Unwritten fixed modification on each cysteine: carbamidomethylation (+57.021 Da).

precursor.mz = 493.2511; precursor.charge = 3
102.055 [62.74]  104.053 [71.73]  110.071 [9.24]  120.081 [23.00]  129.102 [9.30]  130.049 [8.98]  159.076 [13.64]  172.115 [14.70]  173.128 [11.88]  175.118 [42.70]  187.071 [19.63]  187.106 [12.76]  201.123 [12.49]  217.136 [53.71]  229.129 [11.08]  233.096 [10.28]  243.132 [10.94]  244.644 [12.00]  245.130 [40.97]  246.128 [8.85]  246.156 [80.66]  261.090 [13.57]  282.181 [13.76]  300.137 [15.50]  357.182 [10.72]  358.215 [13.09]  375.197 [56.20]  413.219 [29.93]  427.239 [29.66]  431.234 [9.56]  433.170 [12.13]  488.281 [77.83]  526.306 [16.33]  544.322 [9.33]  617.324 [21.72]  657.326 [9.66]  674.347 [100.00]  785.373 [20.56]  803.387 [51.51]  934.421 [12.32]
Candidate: MLLSVMEGELEAR
Reliability: secure
Mods: none
Monoisotopic mass: 1476.7316 Da
Precursor mass error: -0.1 ppm
Intensity explained: 85%
Cleavages seen: 10 of 12
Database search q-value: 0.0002
Precursor neutral mass: 1476.731 Da
Marked peaks:
  102.055 E immonium
  104.053 M immonium
  159.076 int(EG-CO)
  173.128 int(LS-CO)
  175.118 y1
  187.071 int(EG)
  187.106 int(SV)
  201.123 int(LS)
  217.136 a2
  229.129 y2-NH3
  233.096 int(ME-CO)
  243.132 int(EL)
  244.644 y4^2+
  245.130 b2
  246.156 y2
  261.090 int(ME)
  357.182 y3-H2O
  358.215 b3
  375.197 y3
  427.239 b4-H2O
  431.234 int(LSVM)
  488.281 y4
  526.306 b5-H2O
  617.324 y5
  674.347 y6
  785.373 y7-H2O
  803.387 y7
  934.421 y8

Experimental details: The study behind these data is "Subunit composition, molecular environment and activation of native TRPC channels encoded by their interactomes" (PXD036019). The study's record names Mus musculus and Rattus norvegicus. Proteins were digested with trypsin.